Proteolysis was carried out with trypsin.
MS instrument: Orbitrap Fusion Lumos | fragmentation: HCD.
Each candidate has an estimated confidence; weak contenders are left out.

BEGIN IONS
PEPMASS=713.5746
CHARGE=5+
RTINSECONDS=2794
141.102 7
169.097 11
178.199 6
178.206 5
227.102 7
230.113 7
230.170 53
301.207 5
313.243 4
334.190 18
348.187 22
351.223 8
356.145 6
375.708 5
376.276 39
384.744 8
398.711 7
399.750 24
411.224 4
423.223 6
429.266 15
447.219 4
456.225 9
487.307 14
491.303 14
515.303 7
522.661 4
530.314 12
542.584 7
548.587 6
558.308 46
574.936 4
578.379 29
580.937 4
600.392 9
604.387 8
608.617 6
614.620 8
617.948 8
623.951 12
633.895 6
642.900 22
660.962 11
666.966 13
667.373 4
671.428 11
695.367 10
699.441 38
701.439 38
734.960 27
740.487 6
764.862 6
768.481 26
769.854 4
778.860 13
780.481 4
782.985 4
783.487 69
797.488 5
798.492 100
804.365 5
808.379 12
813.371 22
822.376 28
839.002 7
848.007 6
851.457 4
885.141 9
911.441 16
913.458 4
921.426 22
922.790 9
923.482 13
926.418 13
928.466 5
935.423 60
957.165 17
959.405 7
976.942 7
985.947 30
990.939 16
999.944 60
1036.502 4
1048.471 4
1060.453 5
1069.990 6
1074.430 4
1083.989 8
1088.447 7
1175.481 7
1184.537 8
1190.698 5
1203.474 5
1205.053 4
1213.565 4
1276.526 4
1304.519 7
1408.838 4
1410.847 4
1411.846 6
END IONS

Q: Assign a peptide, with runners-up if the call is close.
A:
  (tmt)-AQEHTDTGDRSESPEEPALEK(tmt)PPLDK(tmt) (almost certain, 99%)

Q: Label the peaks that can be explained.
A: [(141.102, "int. PA-CO"), (169.097, "int. PA"), (227.102, "int. PE"), (230.170, "cleaved tag"), (301.207, "b1"), (348.187, "b4^2+"), (351.223, "y4^2+"), (356.145, "int. PEE"), (376.276, "y1"), (398.711, "b5^2+"), (399.750, "y5^2+"), (411.224, "int. EPAL"), (423.223, "int. PPLD"), (429.266, "b2"), (447.219, "b6-H2O^2+"), (456.225, "b6^2+"), (487.307, "int. EK(tmt)"), (491.303, "y2"), (522.661, "y10^3+"), (530.314, "a3"), (548.587, "b13^3+"), (558.308, "b3"), (578.379, "y6^2+"), (580.937, "b14^3+"), (600.392, "int. LEK(tmt)"), (604.387, "y3"), (623.951, "b15^3+"), (633.895, "y7-H2O^2+"), (642.900, "y7^2+"), (666.966, "b16^3+"), (667.373, "a4"), (671.428, "int. ALEK(tmt)"), (695.367, "b4"), (699.441, "y8^2+"), (701.439, "y4"), (734.960, "y9^2+"), (768.481, "int. PALEK(tmt)"), (769.854, "b12-H2O^2+"), (778.860, "b12^2+"), (780.481, "y5-H2O"), (783.487, "y10^2+"), (798.492, "y5"), (813.371, "b13-H2O^2+"), (822.376, "b13^2+"), (839.002, "y11-H2O^2+"), (848.007, "y11^2+"), (851.457, "y19^3+"), (885.141, "y20^3+"), (911.441, "b6"), (922.790, "b21^3+"), (923.482, "y21^3+"), (926.418, "b15-H2O^2+"), (935.423, "b15^2+"), (957.165, "y22^3+"), (990.939, "b16-H2O^2+"), (999.944, "b16^2+"), (1048.471, "b17^2+"), (1083.989, "b18^2+"), (1184.537, "b9"), (1205.053, "b20^2+")]

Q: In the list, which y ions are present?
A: y1, y2, y3, y4, y5, y6, y7, y8, y9, y10, y11, y19, y20, y21 and y22.

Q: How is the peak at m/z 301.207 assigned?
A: The peak at m/z 301.207 belongs to b1, i.e. the first residue (A), charge 1+.

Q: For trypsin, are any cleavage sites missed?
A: Yes, 1: after R10.